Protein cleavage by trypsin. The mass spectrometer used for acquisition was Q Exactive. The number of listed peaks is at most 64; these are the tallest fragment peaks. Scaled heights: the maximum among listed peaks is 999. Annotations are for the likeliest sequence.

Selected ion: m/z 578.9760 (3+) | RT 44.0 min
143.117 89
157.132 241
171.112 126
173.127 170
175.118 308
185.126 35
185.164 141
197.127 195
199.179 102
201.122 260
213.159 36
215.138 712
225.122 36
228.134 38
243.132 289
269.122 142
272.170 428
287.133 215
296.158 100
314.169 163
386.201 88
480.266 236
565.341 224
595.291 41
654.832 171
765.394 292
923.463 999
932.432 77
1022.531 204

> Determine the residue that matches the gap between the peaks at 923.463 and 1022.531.
Difference 99.068, in line with valine (V) (residue mass 99.068).

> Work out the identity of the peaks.
175.118: y1 +R, 272.170: y2 +P, 480.266: y4 +AH, 595.291: y5 +N(+0.98), 765.394: y7 +GL, 923.463: y9 +GT, 1022.531: y10 +V, 654.832: y14(2+), 243.132: b2 +EL, 314.169: b3 +A, 225.122: b2-H2O, 296.158: b3-H2O, 215.138: a2, 143.117: internal-IG-CO, 157.132: internal-LA-CO, 171.112: internal-IG, 185.126: internal-LA, 228.134: internal-IGG, 287.133: internal-GGTA

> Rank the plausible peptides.
- ELAIGGTAVGTGLN(+0.98)AHPR - confident

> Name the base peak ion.
Ion y9 is the peak at m/z 923.463: the last 9 residues (GTGLNAHPR), charge 1+.

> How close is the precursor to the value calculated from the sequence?
The calculated value is m/z 578.9760, and the resulting error is +0.1 ppm.

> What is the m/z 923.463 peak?
m/z 923.463 = y9; the last 9 residues (GTGLNAHPR), charge 1+.